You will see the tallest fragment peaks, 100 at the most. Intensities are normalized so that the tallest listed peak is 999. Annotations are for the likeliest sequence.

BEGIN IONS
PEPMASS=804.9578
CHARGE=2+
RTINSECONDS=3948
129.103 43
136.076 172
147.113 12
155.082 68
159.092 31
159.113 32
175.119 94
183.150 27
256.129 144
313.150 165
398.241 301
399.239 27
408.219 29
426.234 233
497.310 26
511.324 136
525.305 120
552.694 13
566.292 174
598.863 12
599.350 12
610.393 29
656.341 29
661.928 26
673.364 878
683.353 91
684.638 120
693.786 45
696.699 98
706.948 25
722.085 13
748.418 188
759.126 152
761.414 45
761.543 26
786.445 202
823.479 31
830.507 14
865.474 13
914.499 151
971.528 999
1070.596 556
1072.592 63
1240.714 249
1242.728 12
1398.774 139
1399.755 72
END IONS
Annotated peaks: 175.119: y_1 +R, 673.364: y_7, 786.445: y_8 +I, 914.499: y_9 +Q, 971.528: y_10 +G, 1070.596: y_11 +V, 1240.714: y_13 +GL, 1398.774: y_15 +GT, 748.418: y_16^2+ +P, 426.234: b_5, 823.479: b_9, 656.341: y_7-NH3, 408.219: b_5-H2O, 183.150: a_2, 398.241: a_5, 155.082: internal PG, 256.129: internal PGT, 313.150: internal PGTG, 525.305: internal PGTGLV
Suggested sequence: LPGTGLVGQIPSGSLGR
ID confidence: firm, 99%
Chemical formula: C70H121N21O22 | Monoisotopic mass: 1607.8995 Da | Explained intensity: 75% | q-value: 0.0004 | Neutral mass: 1607.901 Da | Residues whose order the peaks leave open: G3-T4, P11-G16

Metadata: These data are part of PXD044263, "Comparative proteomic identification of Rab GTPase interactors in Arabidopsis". The biological source of the sample is Arabidopsis thaliana. Proteins were subjected to digestion with trypsin. The mass spectrometer used for acquisition was Q Exactive.